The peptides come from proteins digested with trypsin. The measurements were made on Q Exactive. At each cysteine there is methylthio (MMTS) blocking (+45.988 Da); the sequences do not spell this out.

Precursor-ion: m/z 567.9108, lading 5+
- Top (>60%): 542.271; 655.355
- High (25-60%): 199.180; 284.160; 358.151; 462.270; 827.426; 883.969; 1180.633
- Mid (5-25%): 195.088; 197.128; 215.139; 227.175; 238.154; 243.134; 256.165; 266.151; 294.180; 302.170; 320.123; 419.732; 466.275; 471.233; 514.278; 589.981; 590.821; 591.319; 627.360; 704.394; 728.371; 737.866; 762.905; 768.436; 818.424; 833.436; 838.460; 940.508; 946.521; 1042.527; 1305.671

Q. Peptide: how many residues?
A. The peptide has 25 residues.

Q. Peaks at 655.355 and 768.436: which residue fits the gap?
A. Observed difference: 113.081. Matching residue: leucine or isoleucine (L/I). Residue mass: 113.084.

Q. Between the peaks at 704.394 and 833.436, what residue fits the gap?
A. Gap 129.042: glutamate (E), residue mass 129.043.

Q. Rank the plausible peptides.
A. GHYLAIISTIIETDKPHIELEPAFK [almost certain]

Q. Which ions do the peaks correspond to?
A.
b2 195.088
int. TI-H2O 197.128
int. II-CO 199.180
int. TI 215.139
int. II 227.175
int. IE 243.134
int. IST-H2O 284.160
y2 294.180
int. IST 302.170
b3 358.151
y4 462.270
b4 471.233
a5 514.278
b5 542.271
y10^2 590.821
y10^2 13C 591.319
a6 627.360
b6 655.355
y6 704.394
y13^2 762.905
b7 768.436
y14-H2O^2 818.424
y14^2 827.426
y7 833.436
y15^2 883.969
y16^2 940.508
y8 946.521
y10 1180.633

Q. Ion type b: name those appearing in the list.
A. b2, b3, b4, b5, b6 and b7.